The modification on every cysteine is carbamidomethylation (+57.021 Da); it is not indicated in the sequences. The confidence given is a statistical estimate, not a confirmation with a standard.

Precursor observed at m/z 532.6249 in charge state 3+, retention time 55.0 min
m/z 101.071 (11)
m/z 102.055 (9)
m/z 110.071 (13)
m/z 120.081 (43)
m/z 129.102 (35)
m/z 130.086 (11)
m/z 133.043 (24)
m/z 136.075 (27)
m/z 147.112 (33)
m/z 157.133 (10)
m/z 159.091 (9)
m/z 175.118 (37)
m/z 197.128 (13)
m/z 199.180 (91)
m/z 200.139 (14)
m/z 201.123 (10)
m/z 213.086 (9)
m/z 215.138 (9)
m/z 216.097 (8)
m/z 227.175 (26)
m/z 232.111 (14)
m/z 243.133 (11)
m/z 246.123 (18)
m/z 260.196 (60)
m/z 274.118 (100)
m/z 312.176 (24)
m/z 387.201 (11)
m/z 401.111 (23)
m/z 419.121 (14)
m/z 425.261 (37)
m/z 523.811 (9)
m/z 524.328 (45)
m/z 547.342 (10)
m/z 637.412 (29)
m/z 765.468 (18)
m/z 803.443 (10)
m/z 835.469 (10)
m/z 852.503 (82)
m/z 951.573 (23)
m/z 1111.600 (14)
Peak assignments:
175.118 y1
312.176 y2
425.261 y3
524.328 y4
637.412 y5
765.468 y6
852.503 y7
951.573 y8
1111.600 y9
227.175 b2
835.469 y7-NH3
199.180 a2
215.138 int IE-CO
216.097 int SQ
243.133 int IE
401.111 int EEC-H2O
419.121 int EEC
101.071 immonium Q
102.055 immonium E
110.071 immonium H
133.043 immonium C(cam)
Best match: LIEECVSQIVLHR (confidence 99%)
Elemental formula: C69H118N20O21S | Calculated mass: 1594.8501 Da | Backbone bonds with an ion: 10 of 12 | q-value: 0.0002 | Measured neutral mass: 1594.853 Da

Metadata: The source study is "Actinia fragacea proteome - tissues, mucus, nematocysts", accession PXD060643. Species sampled: Actinia fragacea. Experimental condition: material: nematocysts; extract: SDT buffer protein extract, trypsin digest. Enzyme used for proteolysis: trypsin. Source instrument: Q Exactive HF.